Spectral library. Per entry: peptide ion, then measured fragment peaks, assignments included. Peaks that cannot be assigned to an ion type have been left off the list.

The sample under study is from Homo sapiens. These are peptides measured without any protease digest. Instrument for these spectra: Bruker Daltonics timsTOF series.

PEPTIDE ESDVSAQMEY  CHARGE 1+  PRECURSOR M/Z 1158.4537
431.18|375 b4
518.21|231 b5
570.21|500 y4
699.29|356 b7-18
717.29|772 b7
728.31|642 y6
831.33|1000 b8-17
848.34|666 b8
960.37|296 b9-17
977.39|361 b9
Posterior probability: 99%

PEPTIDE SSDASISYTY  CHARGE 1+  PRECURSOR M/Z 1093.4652
430.15|937 b5-18
448.16|820 b5
533.24|289 a6
543.24|793 b6-18
561.25|456 b6
630.27|553 b7-18
648.28|883 b7
733.34|158 y6
793.33|1000 b8-18
811.34|506 b8
884.40|158 a9
894.37|615 b9-18
912.39|704 b9
1076.42|298 precursor-17
Posterior probability: 99%

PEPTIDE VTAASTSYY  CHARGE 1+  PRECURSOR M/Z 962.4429
331.16|332 internal TAAS
343.19|730 b4
345.14|615 y2
430.21|343 b5
513.26|588 b6-18
531.27|480 b6
533.21|359 y4
600.29|970 b7-18
618.31|339 b7
620.26|557 y5
691.29|380 y6
763.36|1000 b8-18
781.36|314 b8
Posterior probability: 99%

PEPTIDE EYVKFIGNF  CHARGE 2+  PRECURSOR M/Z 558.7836
446.27|216 internal KFIG
502.26|116 b4-18
649.33|1000 b5-18
708.37|625 y6-17
725.39|438 y6
762.41|392 b6-18
780.42|412 b6
807.43|373 y7-17
820.43|196 b7-17
824.46|849 y7
837.45|335 b7
934.46|744 b8-17
1116.58|223 precursor
Posterior probability: 99%